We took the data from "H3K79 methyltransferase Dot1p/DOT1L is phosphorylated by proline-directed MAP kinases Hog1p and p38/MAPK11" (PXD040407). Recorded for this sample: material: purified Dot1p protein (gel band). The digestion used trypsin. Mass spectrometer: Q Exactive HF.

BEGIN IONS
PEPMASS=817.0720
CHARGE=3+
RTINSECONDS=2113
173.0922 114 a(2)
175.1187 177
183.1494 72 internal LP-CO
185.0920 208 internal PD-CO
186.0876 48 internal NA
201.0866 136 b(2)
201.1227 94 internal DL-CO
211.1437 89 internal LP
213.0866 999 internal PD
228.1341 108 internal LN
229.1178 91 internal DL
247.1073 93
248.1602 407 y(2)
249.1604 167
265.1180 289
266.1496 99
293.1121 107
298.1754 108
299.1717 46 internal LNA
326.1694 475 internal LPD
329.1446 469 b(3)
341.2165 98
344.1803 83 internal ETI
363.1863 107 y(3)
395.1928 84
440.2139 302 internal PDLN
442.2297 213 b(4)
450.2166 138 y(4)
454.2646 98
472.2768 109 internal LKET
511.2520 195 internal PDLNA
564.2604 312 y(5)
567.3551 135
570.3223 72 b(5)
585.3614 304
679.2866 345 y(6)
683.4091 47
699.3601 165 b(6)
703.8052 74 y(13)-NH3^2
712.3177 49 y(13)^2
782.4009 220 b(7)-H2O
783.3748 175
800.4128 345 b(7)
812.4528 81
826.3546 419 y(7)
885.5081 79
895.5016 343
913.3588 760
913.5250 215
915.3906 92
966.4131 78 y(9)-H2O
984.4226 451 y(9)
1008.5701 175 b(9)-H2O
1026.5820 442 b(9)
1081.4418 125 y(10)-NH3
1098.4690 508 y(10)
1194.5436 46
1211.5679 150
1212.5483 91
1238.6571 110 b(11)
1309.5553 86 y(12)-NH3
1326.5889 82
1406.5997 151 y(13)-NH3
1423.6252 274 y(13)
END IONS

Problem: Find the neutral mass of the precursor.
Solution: In daltons, 2448.194, from (m/z − 1.00728) × 3.

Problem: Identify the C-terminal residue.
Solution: Lysine, written K.

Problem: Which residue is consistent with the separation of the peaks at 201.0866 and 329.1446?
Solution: A gap of 128.0580 fits glutamine (Q), residue mass 128.0586.

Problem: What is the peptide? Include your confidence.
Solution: AEQLKETILPDLNASFDNSDTK (0.99)

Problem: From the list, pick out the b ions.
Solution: b2, b3, b4, b5, b6, b7, b9 and b11.